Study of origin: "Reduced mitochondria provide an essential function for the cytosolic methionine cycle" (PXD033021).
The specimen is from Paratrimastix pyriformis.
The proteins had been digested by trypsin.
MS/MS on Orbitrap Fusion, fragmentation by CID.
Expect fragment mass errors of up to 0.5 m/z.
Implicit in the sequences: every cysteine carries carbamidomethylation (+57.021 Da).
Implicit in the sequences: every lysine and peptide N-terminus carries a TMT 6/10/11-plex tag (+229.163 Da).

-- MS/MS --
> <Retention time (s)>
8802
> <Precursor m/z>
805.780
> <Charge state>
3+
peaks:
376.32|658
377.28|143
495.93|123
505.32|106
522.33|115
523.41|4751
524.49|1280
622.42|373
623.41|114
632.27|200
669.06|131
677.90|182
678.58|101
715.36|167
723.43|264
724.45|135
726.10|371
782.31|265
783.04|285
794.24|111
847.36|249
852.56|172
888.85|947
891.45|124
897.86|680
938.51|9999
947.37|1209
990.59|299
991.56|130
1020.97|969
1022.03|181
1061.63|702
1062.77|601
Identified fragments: 376.32 y1 +K | 523.41 y2 +F | 622.42 y3 +V | 723.43 y4 +T | 990.59 b7 | 1061.63 b8 +A | 726.10 b11++ +PEY | 782.31 b12++ +L | 947.37 b15++ +ETV | 1020.97 b16++ +F | 888.85 b14-H2O++ or b14-NH3++ | 377.28 y1 M+1 | 524.49 y2 M+1 | 623.41 y3 M+1 | 724.45 y4 M+1 | 991.56 b7 M+1 | 1062.77 b8 M+1
Suggested sequence: LAQGEYVAPEYLETVFK
Confidence: 99%
Alternative assignments: none
PTMs: only the fixed ones
Calculated monoisotopic mass: 2414.3139 Da
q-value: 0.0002
Protein match: Long chain acyl-CoA synthetase 7 (PAPYR_5786, A0ABQ8UL13)
Residues: 550-566
Precursor neutral mass: 2414.318 Da
Stretches of unproven order: L1-V7, P9-Y11